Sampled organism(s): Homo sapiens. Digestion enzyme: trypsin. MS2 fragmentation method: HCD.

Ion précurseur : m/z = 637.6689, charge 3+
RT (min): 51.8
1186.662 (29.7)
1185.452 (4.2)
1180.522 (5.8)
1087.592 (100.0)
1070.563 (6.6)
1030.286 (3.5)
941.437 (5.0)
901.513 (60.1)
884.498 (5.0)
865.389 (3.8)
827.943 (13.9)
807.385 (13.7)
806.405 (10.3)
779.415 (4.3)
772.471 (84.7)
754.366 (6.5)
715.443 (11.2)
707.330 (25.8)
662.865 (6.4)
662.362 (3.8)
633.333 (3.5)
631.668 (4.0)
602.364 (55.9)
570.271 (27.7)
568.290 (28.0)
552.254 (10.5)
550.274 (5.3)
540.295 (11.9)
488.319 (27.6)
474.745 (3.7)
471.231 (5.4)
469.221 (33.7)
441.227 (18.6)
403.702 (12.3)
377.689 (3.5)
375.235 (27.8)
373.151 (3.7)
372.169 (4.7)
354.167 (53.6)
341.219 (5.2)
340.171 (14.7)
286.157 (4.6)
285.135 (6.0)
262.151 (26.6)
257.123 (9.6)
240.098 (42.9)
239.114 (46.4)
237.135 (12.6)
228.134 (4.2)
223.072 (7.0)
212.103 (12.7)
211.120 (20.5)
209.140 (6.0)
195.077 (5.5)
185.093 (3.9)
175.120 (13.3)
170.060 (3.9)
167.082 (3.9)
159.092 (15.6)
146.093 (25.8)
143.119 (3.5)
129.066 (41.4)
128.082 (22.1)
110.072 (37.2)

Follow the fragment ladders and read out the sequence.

With a charge of 3+, the precursor at m/z 637.6689 amounts to 1909.985 Da as a neutral molecule.

y ladder from the C-terminus, baseline water + proton = 19.018:
y1 175.120: +156.102 = R
y2 262.151: +87.031 = S
y3 375.235: +113.084 = L/I
y4 488.319: +113.084 = L/I
y5 602.364: +114.045 = N
y6 715.443: +113.079 = L/I
y7 772.471: +57.028 = G
y8 901.513: +129.042 = E
y9 1087.592: +186.079 = W
y10 1186.662: +99.070 = V
Beyond the last y ion, up to the whole peptide (MH+): 724.33 = an unread stretch

These steps get as far as [724.33 Da]VWEGLNLLSR, leaving the gaps open. L stands for leucine or isoleucine, which have the same mass.

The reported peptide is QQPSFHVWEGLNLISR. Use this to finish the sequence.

724.33 = QQPSFH (calculated 724.329)
The whole peptide comes to 1909.980 Da, against 1909.985 measured.

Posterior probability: 0.99
Annotated peaks:
- 110.07: imm. H
- 159.09: imm. W
- 167.08: int(PS-H2O)
- 175.12: y1
- 185.09: int(PS)
- 209.14: int(HV-CO)
- 228.13: int(LN)
- 237.14: int(HV)
- 239.11: b2-H2O
- 240.10: b2-NH3
- 257.12: b2
- 262.15: y2
- 285.14: int(FH)
- 286.16: int(VW)
- 341.22: int(LNL)
- 354.17: b6-H2O^2
- 372.17: int(SFH)
- 373.15: int(WEG)
- 375.24: y3
- 403.70: b7-H2O^2
- 469.22: int(PSFH)
- 488.32: y4
- 568.29: int(PSFHV)
- 570.27: b9^2
- 602.36: y5
- 631.67: p-H2O^3
- 662.36: y11^2
- 707.33: b6-H2O
- 715.44: y6
- 754.37: int(PSFHVW)
- 772.47: y7
- 779.42: y13^2
- 807.39: b7-NH3
- 827.94: y14^2
- 901.51: y8
- 1070.56: y9-NH3
- 1087.59: y9
- 1186.66: y10